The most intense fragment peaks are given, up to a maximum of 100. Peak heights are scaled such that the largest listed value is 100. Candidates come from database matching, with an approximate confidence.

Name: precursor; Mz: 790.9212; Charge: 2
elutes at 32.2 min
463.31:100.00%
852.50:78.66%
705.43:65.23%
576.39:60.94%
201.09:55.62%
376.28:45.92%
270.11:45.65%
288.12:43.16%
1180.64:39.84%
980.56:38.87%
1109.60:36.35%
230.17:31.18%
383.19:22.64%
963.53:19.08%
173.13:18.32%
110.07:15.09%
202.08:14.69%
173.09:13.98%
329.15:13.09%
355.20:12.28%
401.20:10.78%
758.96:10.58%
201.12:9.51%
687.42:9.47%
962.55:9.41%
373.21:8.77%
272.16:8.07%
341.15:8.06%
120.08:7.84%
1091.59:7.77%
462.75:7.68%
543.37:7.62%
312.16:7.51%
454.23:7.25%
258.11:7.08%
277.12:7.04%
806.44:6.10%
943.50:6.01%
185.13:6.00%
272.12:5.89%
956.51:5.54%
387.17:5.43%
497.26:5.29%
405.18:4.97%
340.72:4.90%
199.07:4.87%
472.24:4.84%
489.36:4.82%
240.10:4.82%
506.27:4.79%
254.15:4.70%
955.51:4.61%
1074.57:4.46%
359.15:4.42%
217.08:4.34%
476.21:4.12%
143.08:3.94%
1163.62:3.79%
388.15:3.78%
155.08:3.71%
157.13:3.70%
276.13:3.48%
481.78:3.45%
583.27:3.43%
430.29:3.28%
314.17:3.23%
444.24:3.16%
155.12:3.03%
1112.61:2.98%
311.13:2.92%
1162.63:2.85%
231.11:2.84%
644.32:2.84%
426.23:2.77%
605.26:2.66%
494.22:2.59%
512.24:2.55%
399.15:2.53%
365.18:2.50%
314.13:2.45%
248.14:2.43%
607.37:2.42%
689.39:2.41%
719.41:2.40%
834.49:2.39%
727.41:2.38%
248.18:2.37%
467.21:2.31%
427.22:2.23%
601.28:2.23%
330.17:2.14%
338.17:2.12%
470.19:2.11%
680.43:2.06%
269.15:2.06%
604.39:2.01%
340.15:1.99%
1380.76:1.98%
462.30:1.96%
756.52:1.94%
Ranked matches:
  AESIAEQFEISK[TMT6plex], 99%
Modifications: a TMT 6/10/11-plex tag on K12 | Theoretical neutral mass: 1579.8296 Da | Precursor error: -1.1 ppm | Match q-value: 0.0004 | Precursor neutral mass: 1579.828 Da | Residues the ladder does not order: A1-E2
Annotated peaks: 463.31 is y2 | 852.50 is y5 | 705.43 is y4 | 576.39 is y3 | 201.09 is b2 | 376.28 is y1 | 270.11 is b3-H2O | 288.12 is b3 | 1180.64 is y8 | 980.56 is y6 | 1109.60 is y7 | 230.17 is cleaved tag | 383.19 is b4-H2O | 963.53 is y6-NH3 | 173.13 is int(SI-CO) | 173.09 is a2 | 329.15 is int(AEQ) | 401.20 is b4 | 201.12 is int(SI) | 687.42 is y4-H2O | 962.55 is y6-H2O | 373.21 is a4 | 272.16 is int(SIA) | 120.08 is immonium F | 1091.59 is y7-H2O | 312.16 is int(ESI-H2O) | 454.23 is b5-H2O | 258.11 is int(EQ) | 277.12 is int(FE) | 185.13 is int(IA) | 387.17 is int(EQF-H2O) | 405.18 is int(EQF) | 199.07 is int(ES-H2O) | 472.24 is b5 | 240.10 is int(EQ-H2O) | 254.15 is int(SIA-H2O) | 217.08 is int(ES) | 476.21 is int(AEQF) | 1163.62 is y8-NH3 | 157.13 is int(IA-CO) | 276.13 is int(QF) | 481.78 is y6-H2O++ | 583.27 is b6-H2O | 314.17 is int(IAE) | 444.24 is a5 | 311.13 is int(AEQ-H2O) | 1162.63 is y8-H2O | 248.14 is int(QF-CO) | 834.49 is y5-H2O | 601.28 is b6 | 330.17 is int(ESI) | 1380.76 is y10

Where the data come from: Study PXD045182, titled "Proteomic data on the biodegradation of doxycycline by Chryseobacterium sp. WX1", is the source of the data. The analysed material came from Chryseobacterium sp. P567. Sample conditions: strain: WX1; material: cells; time: 24 h; medium: doxycycline degradation medium. Proteins were subjected to digestion with trypsin. MS2 spectra: HCD, acquired on Orbitrap Exploris 480.